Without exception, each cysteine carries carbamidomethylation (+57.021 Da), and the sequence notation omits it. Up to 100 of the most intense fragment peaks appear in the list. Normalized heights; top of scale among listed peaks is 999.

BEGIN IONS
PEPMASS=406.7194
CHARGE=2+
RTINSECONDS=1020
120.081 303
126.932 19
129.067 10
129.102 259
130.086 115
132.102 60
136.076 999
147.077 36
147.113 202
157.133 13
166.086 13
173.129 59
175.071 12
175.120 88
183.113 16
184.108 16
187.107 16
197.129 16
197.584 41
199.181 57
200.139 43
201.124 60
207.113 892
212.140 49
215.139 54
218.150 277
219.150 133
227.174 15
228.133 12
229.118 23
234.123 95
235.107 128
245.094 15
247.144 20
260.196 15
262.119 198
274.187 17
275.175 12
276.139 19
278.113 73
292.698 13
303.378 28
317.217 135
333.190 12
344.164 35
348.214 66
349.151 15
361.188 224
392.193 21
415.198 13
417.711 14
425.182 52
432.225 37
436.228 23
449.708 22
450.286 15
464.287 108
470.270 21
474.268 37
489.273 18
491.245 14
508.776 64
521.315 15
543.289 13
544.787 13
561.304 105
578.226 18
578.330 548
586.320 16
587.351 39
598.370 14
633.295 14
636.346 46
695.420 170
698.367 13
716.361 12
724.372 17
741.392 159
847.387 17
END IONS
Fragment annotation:
immonium F	120.081
y1-H2O+	129.102
y1-NH3+	130.086
immonium Y	136.076
y1+	147.113
y2-H2O+	200.139
y2-NH3+	201.124
a2+	207.113
y2+	218.150
internal FV-CO	219.150
internal NF-CO	234.123
b2+	235.107
internal FV	247.144
internal NF	262.119
internal YN	278.113
y3+	317.217
b3+	349.151
internal NFV	361.188
internal YNF	425.182
internal NFVA	432.225
y4+	464.287
y5-NH3+	561.304
y5+	578.330
y6-NH3+	724.372
y6+	741.392
Peptide matches:
- AYNFVAK: almost certain, 99%
Mods: none; Calculated mass: 811.4228 Da; Intensity explained: 77%; Measured neutral mass: 811.424 Da

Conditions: Proteins were digested with trypsin. The experiment used HCD for fragmentation.